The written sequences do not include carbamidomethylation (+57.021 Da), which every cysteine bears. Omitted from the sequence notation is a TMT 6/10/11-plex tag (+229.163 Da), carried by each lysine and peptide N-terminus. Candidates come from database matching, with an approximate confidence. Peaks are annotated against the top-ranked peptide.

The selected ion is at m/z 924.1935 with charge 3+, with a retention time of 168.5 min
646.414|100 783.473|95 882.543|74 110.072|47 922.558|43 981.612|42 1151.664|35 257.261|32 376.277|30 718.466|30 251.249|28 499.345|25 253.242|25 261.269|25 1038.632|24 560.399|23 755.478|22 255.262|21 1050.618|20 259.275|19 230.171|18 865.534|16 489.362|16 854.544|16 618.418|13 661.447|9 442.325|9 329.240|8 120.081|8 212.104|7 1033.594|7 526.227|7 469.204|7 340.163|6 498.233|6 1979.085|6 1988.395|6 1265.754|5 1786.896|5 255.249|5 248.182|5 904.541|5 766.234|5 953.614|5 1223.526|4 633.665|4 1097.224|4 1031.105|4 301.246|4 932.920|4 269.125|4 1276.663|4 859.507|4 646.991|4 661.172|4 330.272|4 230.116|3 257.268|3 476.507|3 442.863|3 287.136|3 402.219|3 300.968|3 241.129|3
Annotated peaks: {"y1 +K": 376.277, "y2 +I": 489.362, "y3 +A": 560.399, "y4 +T": 661.447, "y5 +G": 718.466, "y6 +F": 865.534, "y7 +G": 922.558, "y8 +Q": 1050.618, "y9 +T": 1151.664, "b1 +V": 329.240, "b2 +I": 442.325, "b3 +G": 499.345, "b4 +F": 646.414, "b5 +H": 783.473, "b6 +V": 882.543, "b7 +V": 981.612, "b8 +G": 1038.632, "y7-H2O": 904.541, "y8-NH3": 1033.594, "a1": 301.246, "a4": 618.418, "a5": 755.478, "a6": 854.544, "a7": 953.614, "PN internal": 212.104, "TQ internal": 230.116, "GPN internal": 269.125, "TQG internal": 287.136, "GPNA internal": 340.163, "PNAGE internal": 469.204, "imm H": 110.072, "imm F": 120.081, "whole tag": 230.171}
Peptide call: VIGFHVVGPNAGEITQGFGTAIK
Match probability: 0.99
Chemical formula: C122[13C]8H206N30[15N]2O34; Calculated mass: 2769.5583 Da; Mass error: +0.1 ppm; Protein: thioredoxin-disulfide reductase (NADPH) (MGAL_10B081828, A0A8B6BUY9); Position in protein: 536-558; Neutral mass: 2769.559 Da; Residues whose order the peaks leave open: P9-I14

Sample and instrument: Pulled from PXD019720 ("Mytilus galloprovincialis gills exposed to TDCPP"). Organism(s): Mytilus galloprovincialis. Experimental condition: run type: fraction series; material: gills; mixed conditions: control, solvent control (acetone) and TDCPP 10 µg/L at 7 and 28 days; extract: high pH reversed-phase peptide fraction; fraction: fraction 8. The proteins had been digested by trypsin. Mass spectrometer used: LTQ Orbitrap Elite.